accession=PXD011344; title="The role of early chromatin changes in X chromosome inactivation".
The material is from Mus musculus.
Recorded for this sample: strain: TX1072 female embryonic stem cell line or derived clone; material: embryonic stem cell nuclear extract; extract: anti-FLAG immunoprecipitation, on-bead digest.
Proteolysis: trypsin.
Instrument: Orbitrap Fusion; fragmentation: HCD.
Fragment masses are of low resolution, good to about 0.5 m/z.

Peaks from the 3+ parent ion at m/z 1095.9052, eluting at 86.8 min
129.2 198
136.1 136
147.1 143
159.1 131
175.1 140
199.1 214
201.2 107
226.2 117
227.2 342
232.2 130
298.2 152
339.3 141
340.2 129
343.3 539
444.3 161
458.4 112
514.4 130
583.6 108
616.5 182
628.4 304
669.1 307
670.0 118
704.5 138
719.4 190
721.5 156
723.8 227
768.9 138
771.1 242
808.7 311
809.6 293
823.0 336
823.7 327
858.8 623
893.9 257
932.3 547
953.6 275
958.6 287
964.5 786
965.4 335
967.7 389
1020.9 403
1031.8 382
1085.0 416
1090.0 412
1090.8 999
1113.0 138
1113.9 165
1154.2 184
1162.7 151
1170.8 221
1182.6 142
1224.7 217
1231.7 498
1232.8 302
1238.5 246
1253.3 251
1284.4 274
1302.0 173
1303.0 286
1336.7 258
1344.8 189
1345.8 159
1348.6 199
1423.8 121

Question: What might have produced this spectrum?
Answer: LLLNNDNLLREGAAHAFAQYNLDQFTPVK [0.99]

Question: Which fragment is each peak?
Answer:
- 129.2: y1-H2O
- 136.1: imm(Y)
- 147.1: y1
- 199.1: a2
- 227.2: b2
- 343.3: y3
- 444.3: y4
- 719.4: y6
- 823.0: b15^2+
- 858.8: b16^2+
- 932.3: b17^2+
- 958.6: b18-H2O^2+
- 967.7: b18^2+
- 1020.9: y27^3+
- 1031.8: b19^2+
- 1090.0: prec-H2O^3+
- 1113.0: b20^2+
- 1162.7: b10-NH3
- 1224.7: y10
- 1284.4: b23^2+
- 1302.0: y23^2+
- 1348.6: b12-NH3 or b24^2+
- 1423.8: y12